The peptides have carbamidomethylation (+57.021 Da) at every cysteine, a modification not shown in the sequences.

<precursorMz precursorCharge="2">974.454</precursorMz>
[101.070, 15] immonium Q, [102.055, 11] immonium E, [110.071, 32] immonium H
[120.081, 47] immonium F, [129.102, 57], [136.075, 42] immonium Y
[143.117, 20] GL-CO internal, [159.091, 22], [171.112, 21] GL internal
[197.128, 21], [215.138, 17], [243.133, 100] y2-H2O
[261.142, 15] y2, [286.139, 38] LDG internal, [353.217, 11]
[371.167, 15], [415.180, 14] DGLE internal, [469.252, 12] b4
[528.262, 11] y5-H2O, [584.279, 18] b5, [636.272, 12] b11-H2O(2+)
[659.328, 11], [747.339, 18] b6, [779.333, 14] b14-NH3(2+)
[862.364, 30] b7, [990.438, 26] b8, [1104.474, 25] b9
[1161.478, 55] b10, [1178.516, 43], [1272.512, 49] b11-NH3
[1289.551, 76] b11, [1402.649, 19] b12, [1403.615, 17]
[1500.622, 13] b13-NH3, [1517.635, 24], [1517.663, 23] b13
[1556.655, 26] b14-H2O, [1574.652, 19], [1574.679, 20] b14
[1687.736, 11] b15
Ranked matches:
* FALHDYDQNGQLDGLEL | 0.99
PTMs: none | Chemical formula: C86H126N22O30 | Monoisotopic mass: 1946.9010 Da | Explained intensity: 76% | Bonds covered: 12 of 16 | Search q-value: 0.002 | Precursor neutral mass: 1946.893 Da | Residues whose order the peaks leave open: F1-H4, E16-L17

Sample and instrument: Sample organism: Mus musculus. Recorded for this sample: extract: 80% acetonitrile supernatant, HLB solid phase extraction, reduced and alkylated peptides. Prep note: protease digestion skipped. Data acquired on Q Exactive.